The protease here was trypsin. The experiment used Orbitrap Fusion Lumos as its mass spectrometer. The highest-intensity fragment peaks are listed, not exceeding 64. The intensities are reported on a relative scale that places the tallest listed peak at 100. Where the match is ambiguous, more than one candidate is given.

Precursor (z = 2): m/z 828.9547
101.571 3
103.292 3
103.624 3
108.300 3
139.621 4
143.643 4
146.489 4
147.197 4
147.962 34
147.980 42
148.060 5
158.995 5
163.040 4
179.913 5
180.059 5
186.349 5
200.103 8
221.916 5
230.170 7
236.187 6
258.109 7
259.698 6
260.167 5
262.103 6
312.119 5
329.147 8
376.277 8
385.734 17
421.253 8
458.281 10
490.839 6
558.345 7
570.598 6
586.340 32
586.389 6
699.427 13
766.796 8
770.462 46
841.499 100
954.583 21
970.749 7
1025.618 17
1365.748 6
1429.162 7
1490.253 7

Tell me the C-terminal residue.
E, glutamate.

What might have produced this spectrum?
(tmt)-VEQIAAIAQELNE
How sure: high, 99%

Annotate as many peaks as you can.
  148.060 y(1)
  200.103 internal AQ
  230.170 intact tag
  258.109 internal EQ
  262.103 y(2)
  329.147 internal AQE
  458.281 b(2)
  558.345 a(3)
  586.340 b(3)
  699.427 b(4)
  770.462 b(5)
  841.499 b(6)
  954.583 b(7)
  1025.618 b(8)

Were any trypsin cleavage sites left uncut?
None were missed.

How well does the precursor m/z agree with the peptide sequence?
The calculated m/z equals 828.9539; accordingly, the error equals +0.9 ppm.

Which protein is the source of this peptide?
Actinin alpha 4 (ACTN4, A0A8C0N6D7), residues 470 to 482; it is shared, with other genes numbering 2.